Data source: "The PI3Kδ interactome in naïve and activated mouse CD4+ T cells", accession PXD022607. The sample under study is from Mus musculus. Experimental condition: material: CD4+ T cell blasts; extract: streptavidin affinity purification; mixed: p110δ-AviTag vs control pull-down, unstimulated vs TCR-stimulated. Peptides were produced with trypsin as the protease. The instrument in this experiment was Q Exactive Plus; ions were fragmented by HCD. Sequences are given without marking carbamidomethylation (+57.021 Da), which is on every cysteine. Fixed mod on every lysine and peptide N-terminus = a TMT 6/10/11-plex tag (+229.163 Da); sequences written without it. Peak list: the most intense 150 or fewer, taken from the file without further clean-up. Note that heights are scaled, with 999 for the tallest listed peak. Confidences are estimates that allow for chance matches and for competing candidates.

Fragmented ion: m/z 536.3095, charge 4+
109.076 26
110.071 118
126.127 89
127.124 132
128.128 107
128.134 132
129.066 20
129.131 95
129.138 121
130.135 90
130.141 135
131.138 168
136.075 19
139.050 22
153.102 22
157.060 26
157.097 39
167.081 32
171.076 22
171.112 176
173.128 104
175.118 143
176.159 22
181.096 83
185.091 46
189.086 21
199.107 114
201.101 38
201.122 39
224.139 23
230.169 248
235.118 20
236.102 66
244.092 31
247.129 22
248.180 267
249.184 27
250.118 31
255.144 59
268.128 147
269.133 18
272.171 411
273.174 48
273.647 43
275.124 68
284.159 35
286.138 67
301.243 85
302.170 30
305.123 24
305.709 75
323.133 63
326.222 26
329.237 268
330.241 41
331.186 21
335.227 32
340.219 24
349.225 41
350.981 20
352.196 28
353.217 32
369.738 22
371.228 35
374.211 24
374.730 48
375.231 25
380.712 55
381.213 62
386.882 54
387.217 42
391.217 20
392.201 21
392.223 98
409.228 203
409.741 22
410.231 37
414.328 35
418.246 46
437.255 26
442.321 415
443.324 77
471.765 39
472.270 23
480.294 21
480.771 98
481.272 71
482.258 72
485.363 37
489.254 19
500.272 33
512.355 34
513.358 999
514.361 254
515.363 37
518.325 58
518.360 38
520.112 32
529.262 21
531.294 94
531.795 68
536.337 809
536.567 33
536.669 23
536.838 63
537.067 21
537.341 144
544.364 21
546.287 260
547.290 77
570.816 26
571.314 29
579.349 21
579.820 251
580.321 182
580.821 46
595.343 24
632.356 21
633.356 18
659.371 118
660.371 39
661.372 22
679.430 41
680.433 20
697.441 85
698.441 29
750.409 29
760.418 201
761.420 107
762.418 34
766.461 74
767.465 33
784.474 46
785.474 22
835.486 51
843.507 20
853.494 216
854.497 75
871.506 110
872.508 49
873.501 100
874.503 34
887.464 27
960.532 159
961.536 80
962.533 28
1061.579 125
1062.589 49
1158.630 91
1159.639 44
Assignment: VIAPSSSLPTSLTIHHPR 99%
Modified residues: only the fixed ones
Theoretical neutral mass: 2141.2160 Da
Precursor mass error: -3.3 ppm
Matched intensity: 76%
Backbone bonds with an ion: 16 of 17
From protein: Desmoglein-1 (DSG1, Q02413)
Position in protein: 898-915
Protein's organism: Homo sapiens
Observed mass: 2141.209 Da
Fragment assignments: 110.071 (H immonium), 126.127 (reporter), 127.124 (reporter), 128.128 (reporter), 128.134 (reporter), 129.131 (reporter), 129.138 (reporter), 130.135 (reporter), 130.141 (reporter), 131.138 (reporter), 157.097 (internal PS-CO), 167.081 (internal PS-H2O), 171.076 (internal TS-H2O), 171.112 (internal PT-CO), 173.128 (internal SL-CO), 175.118 (y1), 181.096 (internal PT-H2O), 185.091 (internal PS), 189.086 (internal TS), 199.107 (internal PT), 201.122 (internal SL), 230.169 (whole tag), 235.118 (internal HP), 247.129 (internal HH-CO), 255.144 (y2-NH3), 268.128 (internal PTS-H2O), 269.133 (internal PTS-H2O+i), 272.171 (y2), 273.174 (y2+i), 273.647 (y4^2), 275.124 (internal HH), 284.159 (internal TSL-H2O), 286.138 (internal PTS), 301.243 (a1), 302.170 (internal TSL), 329.237 (b1), 330.241 (b1+i), 352.196 (internal TIH), 380.712 (y6^2), 386.882 (y10^3), 387.217 (y10^3+i), 391.217 (y3-H2O), 392.201 (y3-NH3), 409.228 (y3), 410.231 (y3+i), 414.328 (a2), 437.255 (y7^2), 442.321 (b2), 443.324 (b2+i), 471.765 (y8-H2O^2), 472.270 (y8-H2O^2+i), 480.771 (y8^2), 481.272 (y8^2+i), 485.363 (a3), 489.254 (internal TIHH), 500.272 (internal PTSLT), 513.358 (b3), 514.361 (b3+i), 515.363 (b3+2i), 529.262 (y4-NH3), 531.294 (y9^2), 531.795 (y9^2+i), 546.287 (y4), 547.290 (y4+i), 570.816 (y10-H2O^2), 571.314 (y10-H2O^2+i), 579.820 (y10^2), 580.321 (y10^2+i), 580.821 (y10^2+2i), 659.371 (y5), 660.371 (y5+i), 661.372 (y5+2i), 679.430 (b5-H2O), 680.433 (b5-H2O+i), 697.441 (b5), 698.441 (b5+i), 760.418 (y6), 761.420 (y6+i), 762.418 (y6+2i), 766.461 (b6-H2O), 767.465 (b6-H2O+i), 784.474 (b6), 785.474 (b6+i), 843.507 (a7), 853.494 (b7-H2O), 854.497 (b7-H2O+i), 871.506 (b7), 872.508 (b7+i), 873.501 (y7), 874.503 (y7+i), 960.532 (y8), 961.536 (y8+i), 962.533 (y8+2i), 1061.579 (y9), 1062.589 (y9+i), 1158.630 (y10), 1159.639 (y10+i)